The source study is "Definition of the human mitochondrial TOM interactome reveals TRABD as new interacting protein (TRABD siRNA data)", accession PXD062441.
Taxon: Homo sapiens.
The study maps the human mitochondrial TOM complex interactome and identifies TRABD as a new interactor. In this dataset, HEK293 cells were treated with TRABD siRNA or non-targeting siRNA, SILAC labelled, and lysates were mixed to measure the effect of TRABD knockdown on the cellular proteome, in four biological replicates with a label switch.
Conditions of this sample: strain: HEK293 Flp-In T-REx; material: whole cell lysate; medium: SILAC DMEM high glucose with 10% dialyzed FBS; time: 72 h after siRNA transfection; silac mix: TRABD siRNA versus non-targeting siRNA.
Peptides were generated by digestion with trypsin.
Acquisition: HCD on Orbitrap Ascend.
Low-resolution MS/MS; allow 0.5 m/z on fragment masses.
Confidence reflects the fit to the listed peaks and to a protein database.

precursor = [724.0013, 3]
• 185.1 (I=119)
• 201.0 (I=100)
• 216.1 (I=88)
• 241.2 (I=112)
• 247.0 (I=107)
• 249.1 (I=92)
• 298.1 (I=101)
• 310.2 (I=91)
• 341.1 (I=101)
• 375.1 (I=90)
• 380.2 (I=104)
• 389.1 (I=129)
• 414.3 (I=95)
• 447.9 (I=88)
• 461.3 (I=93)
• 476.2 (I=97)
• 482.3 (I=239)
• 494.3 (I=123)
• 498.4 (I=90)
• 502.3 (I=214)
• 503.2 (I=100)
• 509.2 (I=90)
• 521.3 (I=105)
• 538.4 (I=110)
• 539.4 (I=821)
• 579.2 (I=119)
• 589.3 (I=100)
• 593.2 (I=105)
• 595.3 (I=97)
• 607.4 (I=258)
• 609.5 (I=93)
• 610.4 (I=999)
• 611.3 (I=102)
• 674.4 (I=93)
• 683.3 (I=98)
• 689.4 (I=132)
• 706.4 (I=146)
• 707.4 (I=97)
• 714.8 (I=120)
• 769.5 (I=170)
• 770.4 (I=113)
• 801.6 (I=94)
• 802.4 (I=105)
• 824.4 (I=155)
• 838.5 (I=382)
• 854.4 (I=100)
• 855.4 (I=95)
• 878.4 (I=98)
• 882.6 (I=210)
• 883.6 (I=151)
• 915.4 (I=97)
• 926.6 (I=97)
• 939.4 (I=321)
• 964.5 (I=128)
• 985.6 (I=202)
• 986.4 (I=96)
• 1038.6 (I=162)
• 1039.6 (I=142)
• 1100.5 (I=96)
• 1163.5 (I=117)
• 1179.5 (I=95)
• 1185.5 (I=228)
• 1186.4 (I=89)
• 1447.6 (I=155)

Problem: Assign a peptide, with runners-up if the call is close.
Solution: EHINLGC(cam)DMDFDIAGPSIR(+10)
Certainty: high

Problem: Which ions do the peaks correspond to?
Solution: 185.1 -> y1, 249.1 -> b2-H2O, 298.1 -> y2, 380.2 -> b3, 476.2 -> b4-H2O, 482.3 -> y4, 494.3 -> b4, 521.3 -> y5-H2O, 539.4 -> y5, 589.3 -> b5-H2O, 593.2 -> b10²⁺, 607.4 -> b5, 610.4 -> y6, 611.3 -> y6 iso1, 824.4 -> b7, 838.5 -> y8, 939.4 -> b8, 985.6 -> y9, 986.4 -> y9 iso1, 1100.5 -> y10, 1185.5 -> b10, 1186.4 -> b10 iso1, 1447.6 -> b12

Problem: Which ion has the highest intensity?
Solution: m/z 610.4: y6, the last 6 residues (AGPSIR), charge 1+.

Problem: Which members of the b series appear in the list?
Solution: b3, b4, b5, b7, b8, b10 and b12.

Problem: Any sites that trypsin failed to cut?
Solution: No missed sites.